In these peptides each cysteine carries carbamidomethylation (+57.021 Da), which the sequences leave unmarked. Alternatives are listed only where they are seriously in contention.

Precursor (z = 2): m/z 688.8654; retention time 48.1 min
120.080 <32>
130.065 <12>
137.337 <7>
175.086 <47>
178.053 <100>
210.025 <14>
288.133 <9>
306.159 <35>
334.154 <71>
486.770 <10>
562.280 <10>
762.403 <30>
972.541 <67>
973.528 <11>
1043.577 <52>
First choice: FWAPLSLSAEQK [fairly high]
Mods: none
Elemental formula: C65H97N15O18
Error: +1.9 ppm
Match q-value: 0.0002
Taxon: Amycolatopsis mediterranei
Observed mass: 1375.716 Da
Stretches of unproven order: F1-W2, P4-L5, S6-L7, S8-A9, E10-K12
Matched peaks: 120.08 F immonium, 306.16 a2, 334.15 b2, 486.77 y9++, 562.28 y5, 762.40 y7, 972.54 y9, 973.53 b9, 1043.58 y10

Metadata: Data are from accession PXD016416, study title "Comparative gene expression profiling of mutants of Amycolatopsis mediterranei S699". The biological source of the sample is Amycolatopsis mediterranei S699. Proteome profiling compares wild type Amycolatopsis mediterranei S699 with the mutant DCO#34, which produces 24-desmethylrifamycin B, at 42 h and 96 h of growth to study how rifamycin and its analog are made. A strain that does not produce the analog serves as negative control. Experimental condition: material: cells. Enzymatic digestion was performed using trypsin. Measured on Q Exactive.